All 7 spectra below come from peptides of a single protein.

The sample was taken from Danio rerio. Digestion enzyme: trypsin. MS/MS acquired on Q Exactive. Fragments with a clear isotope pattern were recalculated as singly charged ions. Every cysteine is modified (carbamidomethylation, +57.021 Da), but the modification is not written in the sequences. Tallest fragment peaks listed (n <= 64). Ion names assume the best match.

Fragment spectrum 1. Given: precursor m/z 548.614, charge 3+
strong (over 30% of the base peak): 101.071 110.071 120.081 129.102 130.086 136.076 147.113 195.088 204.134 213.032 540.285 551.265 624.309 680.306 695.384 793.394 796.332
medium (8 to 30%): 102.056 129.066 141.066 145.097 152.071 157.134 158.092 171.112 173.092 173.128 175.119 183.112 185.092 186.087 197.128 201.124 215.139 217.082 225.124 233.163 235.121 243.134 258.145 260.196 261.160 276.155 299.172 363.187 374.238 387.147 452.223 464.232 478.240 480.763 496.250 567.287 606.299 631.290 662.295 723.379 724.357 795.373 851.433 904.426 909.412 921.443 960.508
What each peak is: y1 +K (147.11), y2 +E (276.16), y3 +S (363.19), y4 +T (464.23), y5 +S (551.27), y6 +E (680.31), y7 +I (793.39), y8 +Q (921.44), b5 (496.25), b6 +A (567.29), b7 +G (624.31), b8 +V (723.38), b9 +Q (851.43), y1-H2O (129.10), y1-NH3 (130.09), y2-H2O (258.15), y3-H2O++ (173.09), y6-H2O (662.30), y8-NH3 (904.43), y8-H2O++ (452.22), b2-H2O (141.07), b5-H2O (478.24), b7-H2O (606.30), a8 (695.38), int AG (129.07), int SI-CO (173.13), int SI-H2O (183.11), int SI (201.12), int IE-CO (215.14), int ES (217.08), int IE-H2O (225.12), int IE (243.13), Q immonium (101.07), E immonium (102.06), H immonium (110.07)
Proposed peptides:
  GTHSIAGVQIESTSEK (prob. 0.99)

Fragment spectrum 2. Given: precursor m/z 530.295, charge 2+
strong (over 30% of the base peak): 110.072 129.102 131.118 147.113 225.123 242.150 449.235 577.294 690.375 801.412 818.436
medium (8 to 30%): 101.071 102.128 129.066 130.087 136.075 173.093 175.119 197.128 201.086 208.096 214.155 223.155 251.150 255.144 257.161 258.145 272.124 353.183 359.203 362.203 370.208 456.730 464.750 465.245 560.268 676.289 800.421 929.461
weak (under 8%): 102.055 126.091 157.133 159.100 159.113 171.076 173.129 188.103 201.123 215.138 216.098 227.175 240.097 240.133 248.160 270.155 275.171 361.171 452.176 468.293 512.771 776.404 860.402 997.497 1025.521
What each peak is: y1 +K (147.11), y2 +Q (275.17), y3 +S (362.20), y4 +S (449.24), y4++ (225.12), y5 +Q (577.29), y6 +L (690.38), y7 +Q (818.44), b2 +LQ (242.15), b3 +Q (370.21), y1-H2O (129.10), y1-NH3 (130.09), y2-H2O (257.16), y2-NH3 (258.15), y5-NH3 (560.27), y7-H2O (800.42), y7-NH3 (801.41), y8-NH3 (929.46), y8-H2O++ (464.75), b3-NH3 (353.18), a2 (214.16), int QS-CO (188.10), int QS (216.10), Q immonium (101.07)
Proposed peptides:
  LQQLQSSQK (prob. 0.99)

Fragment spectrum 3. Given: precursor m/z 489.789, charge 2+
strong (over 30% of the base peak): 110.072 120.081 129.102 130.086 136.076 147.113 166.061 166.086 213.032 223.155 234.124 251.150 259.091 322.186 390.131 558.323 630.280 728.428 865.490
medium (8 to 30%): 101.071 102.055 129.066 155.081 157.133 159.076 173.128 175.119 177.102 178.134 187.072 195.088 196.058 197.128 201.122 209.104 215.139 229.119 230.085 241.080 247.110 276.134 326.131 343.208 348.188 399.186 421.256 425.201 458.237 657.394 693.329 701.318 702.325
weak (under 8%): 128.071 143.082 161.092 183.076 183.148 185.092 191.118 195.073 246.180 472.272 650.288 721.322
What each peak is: y1 +K (147.11), y4 +GGS (348.19), y6 +PI (558.32), y7 +V (657.39), y8 +A (728.43), y9 +H (865.49), b2 +LH (251.15), b3 +A (322.19), b4 +V (421.26), y1-H2O (129.10), y1-NH3 (130.09), a2 (223.16), H immonium (110.07)
Proposed peptides:
  LHAVPIGGSK (prob. 0.99)

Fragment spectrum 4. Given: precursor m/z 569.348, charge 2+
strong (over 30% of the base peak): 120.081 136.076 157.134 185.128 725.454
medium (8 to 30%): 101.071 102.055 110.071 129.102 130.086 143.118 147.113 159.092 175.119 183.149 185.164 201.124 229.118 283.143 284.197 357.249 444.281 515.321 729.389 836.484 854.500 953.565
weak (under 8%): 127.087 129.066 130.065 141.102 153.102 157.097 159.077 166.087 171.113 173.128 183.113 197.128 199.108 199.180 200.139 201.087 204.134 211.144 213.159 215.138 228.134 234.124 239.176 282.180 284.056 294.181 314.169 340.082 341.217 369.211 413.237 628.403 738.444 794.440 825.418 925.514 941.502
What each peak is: y1 +K (147.11), y3 +PL (357.25), y4 +S (444.28), y5 +A (515.32), y6 +I (628.40), y7 +P (725.45), y8 +E (854.50), y9 +V (953.57), b2 +AL (185.13), b3 +V (284.20), b4 +E (413.24), y1-H2O (129.10), y1-NH3 (130.09), y8-H2O (836.48), a2 (157.13), int AS (159.08), int PI-CO (183.15), int LV-CO (185.16), int VE-CO (201.12), int PI (211.14), int LV (213.16), int VE (229.12), int PIA (282.18), int PIAS (369.21), E immonium (102.06)
Proposed peptides:
  ALVEPIASPLK (prob. 0.99)

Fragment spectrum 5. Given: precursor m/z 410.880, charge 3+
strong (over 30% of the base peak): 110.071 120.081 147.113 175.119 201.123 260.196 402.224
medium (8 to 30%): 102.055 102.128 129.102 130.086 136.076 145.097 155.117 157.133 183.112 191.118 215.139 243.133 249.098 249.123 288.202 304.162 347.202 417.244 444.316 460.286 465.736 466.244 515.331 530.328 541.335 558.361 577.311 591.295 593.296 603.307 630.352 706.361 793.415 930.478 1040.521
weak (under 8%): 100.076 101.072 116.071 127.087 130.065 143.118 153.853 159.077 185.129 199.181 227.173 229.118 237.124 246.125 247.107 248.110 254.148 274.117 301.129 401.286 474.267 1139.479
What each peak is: y1 +R (175.12), y2 +L (288.20), y3 +L (401.29), y4 +N (515.33), y5 +D (630.35), y6 +Y (793.42), y7 +H (930.48), y7++ (465.74), y8-H2O (1040.52), a2 (145.10), Q immonium (101.07), H immonium (110.07), Y immonium (136.08)
Proposed peptides:
  ATQHYDNLLR (prob. 0.99)

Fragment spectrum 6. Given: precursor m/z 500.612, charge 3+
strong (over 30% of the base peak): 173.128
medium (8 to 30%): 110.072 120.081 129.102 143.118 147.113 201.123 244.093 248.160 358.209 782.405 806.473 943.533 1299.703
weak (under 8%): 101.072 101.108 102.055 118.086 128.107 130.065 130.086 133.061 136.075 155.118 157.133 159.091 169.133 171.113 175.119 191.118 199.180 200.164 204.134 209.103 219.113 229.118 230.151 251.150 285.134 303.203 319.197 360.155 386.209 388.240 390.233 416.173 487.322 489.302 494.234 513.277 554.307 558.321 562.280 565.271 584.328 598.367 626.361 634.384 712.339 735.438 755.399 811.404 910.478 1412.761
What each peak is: y1 +K (147.11), y2 +T (248.16), y3 +A (319.20), y4 +A (390.23), y5 +V (489.30), y7 +FV (735.44), y8 +A (806.47), y9 +H (943.53), y12 +DQL (1299.70), b2 +SL (201.12), y1-H2O (129.10), y1-NH3 (130.09), y2-H2O (230.15), y11-NH3++ (584.33), a2 (173.13), int VA-CO (143.12), int VA (171.11), int AF-CO (191.12), int HA (209.10), int AF (219.11), int LD (229.12), int DQ (244.09), int LH (251.15), int DQLH (494.23), Q immonium (101.07), K immonium (101.11), H immonium (110.07), F immonium (120.08)
Proposed peptides:
  SLDQLHAFVVAATK (prob. 0.99)

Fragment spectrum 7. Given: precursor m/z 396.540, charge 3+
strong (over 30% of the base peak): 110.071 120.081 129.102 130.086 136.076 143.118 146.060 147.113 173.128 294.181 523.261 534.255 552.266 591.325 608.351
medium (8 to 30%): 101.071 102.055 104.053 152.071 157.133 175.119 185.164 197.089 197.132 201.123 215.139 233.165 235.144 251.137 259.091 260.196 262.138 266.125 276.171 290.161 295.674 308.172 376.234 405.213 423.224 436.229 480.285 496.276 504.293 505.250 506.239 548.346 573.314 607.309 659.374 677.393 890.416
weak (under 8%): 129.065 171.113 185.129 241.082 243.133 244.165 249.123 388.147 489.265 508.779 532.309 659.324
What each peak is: y1 +K (147.11), y2 +F (294.18), y3 +E (423.22), y4 +E (552.27), b2 +GL (171.11), b3 +H (308.17), b4 +Q (436.23), b5 +S (523.26), b5++ (262.14), y1-H2O (129.10), y1-NH3 (130.09), y2-H2O (276.17), y3-H2O (405.21), y4-H2O (534.26), b3-H2O (290.16), b5-H2O (505.25), b5-NH3 (506.24), a2 (143.12), int SI-CO (173.13), int SI (201.12), int IE-CO (215.14), int EE-H2O (241.08), int IE (243.13), int EE (259.09), int HQ (266.13), Q immonium (101.07), E immonium (102.06), H immonium (110.07), F immonium (120.08)
Proposed peptides:
  GLHQSIEEFK (prob. 0.99)

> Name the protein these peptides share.
Plectin (pleca, A0A8M9P1W1).